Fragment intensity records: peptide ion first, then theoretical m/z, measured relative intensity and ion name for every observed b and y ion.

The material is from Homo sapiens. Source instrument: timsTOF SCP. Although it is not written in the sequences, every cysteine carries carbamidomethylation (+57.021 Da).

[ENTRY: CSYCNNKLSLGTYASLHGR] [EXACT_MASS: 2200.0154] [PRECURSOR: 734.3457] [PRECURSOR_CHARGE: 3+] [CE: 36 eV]
232.140:242 (y2)
248.070:459 (b2)
369.199:89 (y3)
411.133:491 (b3)
452.735:733 (y8++)
481.246:999 (y9++)
482.283:427 (y4)
520.718:387 (b8++)
537.788:306 (y10++)
564.234:604 (b9++)
569.315:596 (y5)
571.164:346 (b4)
637.846:451 (y12++)
640.353:685 (y6)
685.207:314 (b5)
699.811:419 (b12++)
758.915:338 (y14++)
799.250:177 (b6)
803.416:97 (y7)
895.952:500 (y16++)
904.464:322 (y8)
916.919:395 (b16++)
927.345:362 (b7)
961.485:483 (y9)
1021.000:338 (y18++)
1040.429:145 (b8)
1074.569:161 (y10)
1161.601:89 (y11)
//

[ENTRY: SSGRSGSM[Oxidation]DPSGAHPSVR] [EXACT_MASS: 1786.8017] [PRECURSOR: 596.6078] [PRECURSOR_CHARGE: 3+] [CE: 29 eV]
362.198:342 (y7++)
441.175:469 (b9++)
454.241:999 (y9++)
458.272:456 (y4)
561.728:550 (b12++)
585.272:282 (y11++)
595.331:309 (y5)
597.246:831 (b13++)
666.368:188 (y6)
723.390:329 (y7)
766.315:134 (b8)
810.422:248 (y8)
881.342:362 (b9)
907.474:154 (y9)
//

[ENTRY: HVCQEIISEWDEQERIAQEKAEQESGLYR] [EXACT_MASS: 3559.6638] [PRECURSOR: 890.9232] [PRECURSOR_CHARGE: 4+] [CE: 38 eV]
237.135:740 (b2)
263.116:999 (b4++)
338.182:620 (y2)
384.179:666 (b6++)
397.165:462 (b3)
426.714:796 (y7++)
440.721:703 (b7++)
451.266:83 (y3)
508.288:620 (y4)
525.224:176 (b4)
590.801:546 (y10++)
595.320:601 (y5)
654.266:213 (b5)
719.352:213 (y12++)
724.362:305 (y6)
767.350:472 (b6)
811.413:481 (y14++)
852.421:472 (y7)
880.435:629 (b7)
889.463:611 (y15++)
892.383:83 (b14++)
967.467:416 (b8)
970.434:351 (b15++)
981.464:398 (y8)
1052.501:166 (y9)
1096.509:166 (b9)
1180.596:83 (y10)
1191.045:814 (b19++)
//

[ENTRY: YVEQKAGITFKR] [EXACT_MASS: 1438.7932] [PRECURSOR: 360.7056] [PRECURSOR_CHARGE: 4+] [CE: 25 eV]
276.169:701 (y4++)
303.214:365 (y2)
450.282:999 (y3)
460.787:716 (y8++)
551.330:410 (y4)
664.414:432 (y5)
721.436:276 (y6)
792.473:544 (y7)
920.568:291 (y8)
//

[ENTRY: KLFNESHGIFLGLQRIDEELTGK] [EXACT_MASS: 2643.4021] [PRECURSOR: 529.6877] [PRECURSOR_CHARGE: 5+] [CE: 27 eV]
418.266:317 (y4)
428.719:999 (b7++)
457.230:920 (b8++)
513.772:692 (b9++)
587.306:485 (b10++)
651.357:544 (y11++)
679.867:346 (y12++)
//

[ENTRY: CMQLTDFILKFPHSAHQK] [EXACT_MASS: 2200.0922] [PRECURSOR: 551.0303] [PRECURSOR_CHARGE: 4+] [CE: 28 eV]
275.171:331 (y2)
292.078:779 (b2)
402.709:627 (y7++)
412.230:655 (y3)
420.137:999 (b3)
476.243:641 (y8++)
540.291:606 (y9++)
570.299:344 (y5)
596.833:523 (y10++)
653.375:510 (y11++)
707.358:407 (y6)
749.296:241 (b6)
804.411:158 (y7)
834.946:393 (y14++)
891.489:262 (y15++)
951.480:338 (y8)
1192.659:220 (y10)
//

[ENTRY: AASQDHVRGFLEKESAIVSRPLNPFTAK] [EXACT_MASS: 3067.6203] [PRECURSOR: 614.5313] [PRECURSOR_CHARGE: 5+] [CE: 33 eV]
218.150:298 (y2)
319.198:486 (y3)
461.728:232 (b9++)
563.319:270 (y5)
565.819:386 (y10++)
610.258:265 (b6)
615.354:348 (y11++)
656.326:248 (b12++)
671.896:999 (y12++)
677.362:243 (y6)
707.414:110 (y13++)
750.930:105 (y14++)
784.894:425 (b14++)
790.446:50 (y7)
815.452:232 (y15++)
863.929:226 (b16++)
865.427:248 (b8)
1102.607:281 (y20++)
1130.632:99 (y10)
//

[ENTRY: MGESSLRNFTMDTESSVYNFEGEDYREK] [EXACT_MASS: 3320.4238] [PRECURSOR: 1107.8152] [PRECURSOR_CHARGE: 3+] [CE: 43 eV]
276.155:592 (y2)
595.320:906 (y4)
643.786:601 (y10++)
685.297:444 (b12++)
710.347:83 (y5)
725.318:768 (y11++)
800.343:721 (b14++)
818.368:213 (y13++)
839.389:268 (y6)
843.859:999 (b15++)
875.404:574 (b8)
1018.440:435 (b18++)
1022.472:240 (b9)
1025.453:176 (y8)
1172.522:102 (y9)
1254.561:120 (b11)
//

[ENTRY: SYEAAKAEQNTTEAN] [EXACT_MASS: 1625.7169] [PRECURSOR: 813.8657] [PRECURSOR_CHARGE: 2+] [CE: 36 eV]
204.098:658 (y2)
251.103:707 (b2)
333.140:731 (y3)
380.145:658 (b3)
434.188:634 (y4)
451.182:560 (b4)
649.279:646 (y6)
650.314:999 (b6)
721.352:658 (b7)
850.394:682 (b8)
1193.543:268 (b11)
//

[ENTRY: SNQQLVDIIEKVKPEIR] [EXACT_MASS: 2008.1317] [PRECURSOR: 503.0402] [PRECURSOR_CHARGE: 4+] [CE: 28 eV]
288.203:640 (y2)
330.141:227 (b3)
371.235:419 (y6++)
417.246:353 (y3)
435.282:203 (y7++)
499.803:508 (y8++)
514.298:479 (y4)
556.345:502 (y9++)
571.283:287 (b5)
612.887:646 (y10++)
642.393:233 (y5)
670.401:999 (y11++)
741.462:449 (y6)
776.477:293 (y13++)
840.506:419 (y14++)
998.599:138 (y8)
1011.547:233 (b9)
//

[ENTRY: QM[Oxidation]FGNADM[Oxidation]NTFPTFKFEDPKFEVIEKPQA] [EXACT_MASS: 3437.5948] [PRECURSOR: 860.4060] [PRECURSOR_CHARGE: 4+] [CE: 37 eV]
315.166:478 (y3)
423.170:258 (b3)
443.261:181 (y4)
480.191:203 (b4)
530.787:423 (y9++)
572.304:302 (y5)
594.234:236 (b5)
594.835:467 (y10++)
643.361:999 (y11++)
685.388:406 (y6)
765.396:280 (y13++)
780.298:192 (b7)
784.456:401 (y7)
838.930:368 (y14++)
902.978:456 (y15++)
913.499:198 (y8)
927.333:143 (b8)
1075.562:258 (y18++)
//

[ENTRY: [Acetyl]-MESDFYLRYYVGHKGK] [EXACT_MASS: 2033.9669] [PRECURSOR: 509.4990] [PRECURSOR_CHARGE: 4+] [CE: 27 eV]
303.101:791 (b2)
332.229:999 (y3)
526.310:694 (y5)
625.378:874 (y6)
692.380:971 (y11++)
765.914:361 (y12++)
823.428:943 (y13++)
//

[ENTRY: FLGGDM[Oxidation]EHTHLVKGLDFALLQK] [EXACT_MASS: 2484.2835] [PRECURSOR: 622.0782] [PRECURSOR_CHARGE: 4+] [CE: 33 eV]
261.160:828 (b2)
388.255:894 (y3)
490.230:526 (b5)
501.340:408 (y4)
566.840:999 (y10++)
571.240:381 (b10++)
572.377:500 (y5)
616.374:986 (y11++)
719.445:776 (y6)
791.969:802 (y14++)
834.472:749 (y7)
860.499:315 (y15++)
925.020:749 (y16++)
947.556:355 (y8)
1004.578:250 (y9)
//